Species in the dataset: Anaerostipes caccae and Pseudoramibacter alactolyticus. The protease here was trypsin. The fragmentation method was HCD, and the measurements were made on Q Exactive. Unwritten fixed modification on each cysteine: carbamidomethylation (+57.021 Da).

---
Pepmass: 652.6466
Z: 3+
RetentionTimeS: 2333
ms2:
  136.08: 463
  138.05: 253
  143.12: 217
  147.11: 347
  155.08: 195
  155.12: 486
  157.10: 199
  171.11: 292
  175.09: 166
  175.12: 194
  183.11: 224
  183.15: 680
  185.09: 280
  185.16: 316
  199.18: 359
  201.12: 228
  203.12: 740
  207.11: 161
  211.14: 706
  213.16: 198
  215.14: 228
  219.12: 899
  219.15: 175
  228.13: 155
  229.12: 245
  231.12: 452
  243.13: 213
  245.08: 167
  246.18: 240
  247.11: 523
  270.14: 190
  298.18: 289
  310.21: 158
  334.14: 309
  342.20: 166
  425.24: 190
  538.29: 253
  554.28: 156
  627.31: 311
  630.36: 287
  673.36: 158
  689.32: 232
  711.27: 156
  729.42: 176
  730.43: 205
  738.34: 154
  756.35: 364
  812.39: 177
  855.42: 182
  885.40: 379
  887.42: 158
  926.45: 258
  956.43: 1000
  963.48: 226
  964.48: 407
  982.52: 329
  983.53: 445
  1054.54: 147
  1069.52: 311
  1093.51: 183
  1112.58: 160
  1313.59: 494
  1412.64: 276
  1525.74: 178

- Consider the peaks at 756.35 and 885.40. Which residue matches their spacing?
  It works out to 129.05, which fits glutamate (E) (residue mass 129.04).

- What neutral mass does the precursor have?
  The value is 1954.918 Da, the product of (m/z − 1.00728) and 3.

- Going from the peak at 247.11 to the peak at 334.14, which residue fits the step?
  The separation is 87.03, consistent with serine (S) at residue mass 87.03.

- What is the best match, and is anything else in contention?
  M(ox)VSPLVDEIAEEHDEVK
Posterior probability: 99%

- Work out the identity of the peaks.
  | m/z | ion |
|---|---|
| 147.11 | y(1) |
| 246.18 | y(2) |
| 627.31 | y(5) |
| 756.35 | y(6) |
| 885.40 | y(7) |
| 956.43 | y(8) |
| 1069.52 | y(9) |
| 1313.59 | y(11) |
| 1412.64 | y(12) |
| 1525.74 | y(13) |
| 855.42 | y(15)(2+) |
| 247.11 | b(2) |
| 334.14 | b(3) |
| 887.42 | b(8) |
| 738.34 | y(6)-18 |
| 183.11 | b(2)-64 |
| 270.14 | b(3)-64 |
| 219.12 | a(2) |
| 298.18 | internal-SPL |
| 425.24 | internal-PLVD |
| 554.28 | internal-PLVDE |

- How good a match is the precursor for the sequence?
  We calculate m/z 652.6471, so the error is -0.7 ppm.